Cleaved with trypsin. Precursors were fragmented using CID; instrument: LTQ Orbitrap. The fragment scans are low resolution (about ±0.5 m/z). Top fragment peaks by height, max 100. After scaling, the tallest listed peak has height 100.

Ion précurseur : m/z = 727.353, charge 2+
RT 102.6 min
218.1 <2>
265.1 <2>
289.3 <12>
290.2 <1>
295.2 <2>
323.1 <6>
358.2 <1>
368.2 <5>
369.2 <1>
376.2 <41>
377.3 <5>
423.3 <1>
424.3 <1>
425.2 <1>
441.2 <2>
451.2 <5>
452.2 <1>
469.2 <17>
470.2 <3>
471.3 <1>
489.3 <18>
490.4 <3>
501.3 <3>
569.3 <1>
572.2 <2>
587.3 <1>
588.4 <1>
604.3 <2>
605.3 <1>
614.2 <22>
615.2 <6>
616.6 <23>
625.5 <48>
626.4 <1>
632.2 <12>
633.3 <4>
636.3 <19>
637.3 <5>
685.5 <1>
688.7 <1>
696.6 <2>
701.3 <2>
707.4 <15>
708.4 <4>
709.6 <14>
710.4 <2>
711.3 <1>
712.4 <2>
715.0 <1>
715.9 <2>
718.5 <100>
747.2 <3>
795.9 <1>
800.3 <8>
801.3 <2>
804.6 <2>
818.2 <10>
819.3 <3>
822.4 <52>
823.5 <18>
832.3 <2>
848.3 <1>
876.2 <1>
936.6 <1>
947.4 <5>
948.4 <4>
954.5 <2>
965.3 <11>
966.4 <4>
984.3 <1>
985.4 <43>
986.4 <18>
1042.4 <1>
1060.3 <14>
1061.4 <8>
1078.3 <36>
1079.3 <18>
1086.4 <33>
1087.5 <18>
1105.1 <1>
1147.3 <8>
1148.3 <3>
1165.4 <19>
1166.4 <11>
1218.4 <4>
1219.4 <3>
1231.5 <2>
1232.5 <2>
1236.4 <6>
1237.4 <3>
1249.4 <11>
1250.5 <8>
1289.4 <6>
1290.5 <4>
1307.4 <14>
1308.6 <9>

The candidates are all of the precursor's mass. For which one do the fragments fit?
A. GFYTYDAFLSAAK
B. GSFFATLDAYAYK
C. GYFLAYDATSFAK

A
Matches among the b and y ions: 21 for A, 2 for B and 7 for C.

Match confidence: high, 99%
Ion assignments:
* 218.1 = y2
* 289.3 = y3
* 368.2 = b3
* 369.2 = b3 iso1
* 376.2 = y4
* 377.3 = y4 iso1
* 451.2 = b4-H2O
* 452.2 = b4-H2O iso1
* 469.2 = b4
* 470.2 = b4 iso1
* 489.3 = y5
* 490.4 = y5 iso1
* 614.2 = b5-H2O
* 625.5 = y11(2+)
* 632.2 = b5
* 633.3 = b5 iso1
* 636.3 = y6
* 637.3 = y6 iso1
* 707.4 = y7
* 708.4 = y7 iso1
* 718.5 = prec-H2O(2+)
* 747.2 = b6
* 800.3 = b7-H2O
* 801.3 = b7-H2O iso1
* 818.2 = b7
* 819.3 = b7 iso1
* 822.4 = y8
* 823.5 = y8 iso1
* 947.4 = b8-H2O
* 948.4 = b8-H2O iso1
* 965.3 = b8
* 966.4 = b8 iso1
* 985.4 = y9
* 986.4 = y9 iso1
* 1060.3 = b9-H2O
* 1061.4 = b9-H2O iso1
* 1078.3 = b9
* 1079.3 = b9 iso1
* 1086.4 = y10
* 1087.5 = y10 iso1
* 1165.4 = b10
* 1166.4 = b10 iso1
* 1218.4 = b11-H2O
* 1219.4 = b11-H2O iso1
* 1232.5 = y11-NH3
* 1236.4 = b11
* 1237.4 = b11 iso1
* 1249.4 = y11
* 1250.5 = y11 iso1
* 1289.4 = b12-H2O
* 1290.5 = b12-H2O iso1
* 1307.4 = b12
* 1308.6 = b12 iso1